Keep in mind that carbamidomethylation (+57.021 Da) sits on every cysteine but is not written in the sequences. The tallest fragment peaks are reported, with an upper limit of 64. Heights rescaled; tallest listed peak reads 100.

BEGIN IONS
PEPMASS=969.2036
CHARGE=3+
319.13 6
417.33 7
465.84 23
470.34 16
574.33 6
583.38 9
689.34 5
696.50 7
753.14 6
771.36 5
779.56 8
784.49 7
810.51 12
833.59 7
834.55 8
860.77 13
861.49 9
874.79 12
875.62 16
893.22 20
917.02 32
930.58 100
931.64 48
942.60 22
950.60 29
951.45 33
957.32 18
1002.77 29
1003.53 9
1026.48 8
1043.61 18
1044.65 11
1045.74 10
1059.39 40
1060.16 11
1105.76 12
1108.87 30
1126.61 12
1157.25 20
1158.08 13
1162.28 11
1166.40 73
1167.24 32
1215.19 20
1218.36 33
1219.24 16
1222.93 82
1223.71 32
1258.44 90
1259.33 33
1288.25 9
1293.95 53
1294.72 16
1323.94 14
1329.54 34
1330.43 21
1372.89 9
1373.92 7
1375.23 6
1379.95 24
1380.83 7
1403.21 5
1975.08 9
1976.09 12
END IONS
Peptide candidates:
- CSAAALDVLANVYRDELLPHILPLLK as its M+1 isotope | 0.85
Mods: only the fixed ones | Formula: C132H218N34O37S | Monoisotopic mass: 2903.5943 Da | Share of listed intensity explained: 59% | Taxon: Homo sapiens | Precursor neutral mass: 2904.589 Da (M+1 peak)
Marked peaks: 319.13 (b3) | 417.33 (y7++) | 465.84 (y8++) | 470.34 (y4) | 574.33 (b6) | 583.38 (y5) | 689.34 (b7) | 696.50 (y6) | 753.14 (b14++) | 771.36 (b8-NH3) | 810.51 (b15++) | 833.59 (y7) | 860.77 (y14++) | 874.79 (b16++) | 930.58 (y8) | 1002.77 (y17++) | 1043.61 (y9) | 1044.65 (y9 M+1) | 1059.39 (y18++) | 1108.87 (y19++) | 1157.25 (y20-H2O++) | 1166.40 (y20++) | 1218.36 (b22++) | 1222.93 (y21++) | 1258.44 (y22++) | 1293.95 (y23++) | 1329.54 (y24++) | 1372.89 (y25++) | 1379.95 (b25++) | 1975.08 (b18) | 1976.09 (b18 M+1)

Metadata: Species: Homo sapiens. Conditions of this sample: strain: 293T; material: cell lysate; extract: streptavidin affinity purification. The proteins were cleaved with trypsin. Tandem mass spectra were obtained on LTQ Orbitrap Velos. Fragments were measured at unit resolution, so match them within 0.5 m/z.